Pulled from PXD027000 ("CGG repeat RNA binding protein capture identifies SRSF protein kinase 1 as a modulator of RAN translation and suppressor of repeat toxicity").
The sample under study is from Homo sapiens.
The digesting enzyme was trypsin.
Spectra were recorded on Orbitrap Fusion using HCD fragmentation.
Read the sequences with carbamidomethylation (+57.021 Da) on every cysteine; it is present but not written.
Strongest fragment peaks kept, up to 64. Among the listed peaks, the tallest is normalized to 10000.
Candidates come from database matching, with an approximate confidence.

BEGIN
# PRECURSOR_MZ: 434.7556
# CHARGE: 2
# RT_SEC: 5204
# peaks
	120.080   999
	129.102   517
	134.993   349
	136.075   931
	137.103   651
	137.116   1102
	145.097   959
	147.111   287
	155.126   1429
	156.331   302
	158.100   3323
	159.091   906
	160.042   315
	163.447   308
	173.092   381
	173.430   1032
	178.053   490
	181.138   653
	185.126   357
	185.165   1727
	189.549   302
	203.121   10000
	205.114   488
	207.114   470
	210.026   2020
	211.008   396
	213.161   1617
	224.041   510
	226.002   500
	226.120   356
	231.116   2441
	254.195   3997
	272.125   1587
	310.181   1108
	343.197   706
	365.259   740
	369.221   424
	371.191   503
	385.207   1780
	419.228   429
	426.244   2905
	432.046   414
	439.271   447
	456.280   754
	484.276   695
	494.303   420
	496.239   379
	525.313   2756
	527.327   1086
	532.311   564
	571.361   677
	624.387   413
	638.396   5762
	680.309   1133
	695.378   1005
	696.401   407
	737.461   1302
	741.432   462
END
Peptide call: MVLVGDVK[+8.0142] 99%
PTMs: a heavy SILAC label on K8
Elemental formula: C32[13C]6H69N7[15N]2O11S
Intensity explained: 58%
Backbone bonds with an ion: 7 of 7
Neutral mass: 867.497 Da
Annotated peaks: 137.116 -> y1-H2O, 155.126 -> y1, 185.165 -> VL-CO internal, 203.121 -> a2, 205.114 -> y4-NH3++, 213.161 -> VL internal, 231.116 -> b2, 254.195 -> y2, 272.125 -> VGD internal, 369.221 -> y3, 371.191 -> VGDV internal, 385.207 -> LVGD internal, 426.244 -> y4, 525.313 -> y5, 638.396 -> y6, 737.461 -> y7